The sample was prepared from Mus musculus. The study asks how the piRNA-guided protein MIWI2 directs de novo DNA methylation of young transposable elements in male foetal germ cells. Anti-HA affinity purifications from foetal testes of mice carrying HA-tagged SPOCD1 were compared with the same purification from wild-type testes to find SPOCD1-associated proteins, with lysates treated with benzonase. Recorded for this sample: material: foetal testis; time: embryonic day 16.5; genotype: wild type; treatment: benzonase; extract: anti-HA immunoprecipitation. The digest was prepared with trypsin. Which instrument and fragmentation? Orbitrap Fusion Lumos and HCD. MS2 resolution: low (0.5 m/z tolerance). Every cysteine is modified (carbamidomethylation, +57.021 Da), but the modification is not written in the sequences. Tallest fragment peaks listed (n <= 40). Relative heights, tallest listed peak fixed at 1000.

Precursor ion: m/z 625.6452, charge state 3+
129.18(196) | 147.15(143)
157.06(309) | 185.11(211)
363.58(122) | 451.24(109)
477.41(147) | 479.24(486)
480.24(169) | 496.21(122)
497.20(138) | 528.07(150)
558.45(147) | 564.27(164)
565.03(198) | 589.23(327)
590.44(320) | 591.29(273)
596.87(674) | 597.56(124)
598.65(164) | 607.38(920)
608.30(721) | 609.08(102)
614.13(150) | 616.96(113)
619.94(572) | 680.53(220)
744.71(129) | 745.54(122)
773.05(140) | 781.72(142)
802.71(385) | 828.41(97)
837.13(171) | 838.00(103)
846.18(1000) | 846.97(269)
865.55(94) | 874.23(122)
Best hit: SPSDEYKDNLHQVSKK - 0.99
Modified residues: none
Chemical formula: C80H127N23O29
Calculated mass: 1873.9170 Da
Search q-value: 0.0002
Protein: mRNA turnover protein 4 homolog (Mrto4, Q9D0I8)
Organism: Mus musculus
Precursor neutral mass: 1873.914 Da
Residues the ladder does not order: Y6-D8, N9-H11, Q12-K15
Peak identities:
147.15  y(1)
157.06  a(2)
185.11  b(2)
477.41  y(8)^2
497.20  y(12)^3
589.23  y(5)
596.87  y(15)^3
619.94  precursor-H2O^3
680.53  y(11)^2
744.71  y(12)^2
802.71  y(13)^2
837.13  y(14)-H2O^2
846.18  y(14)^2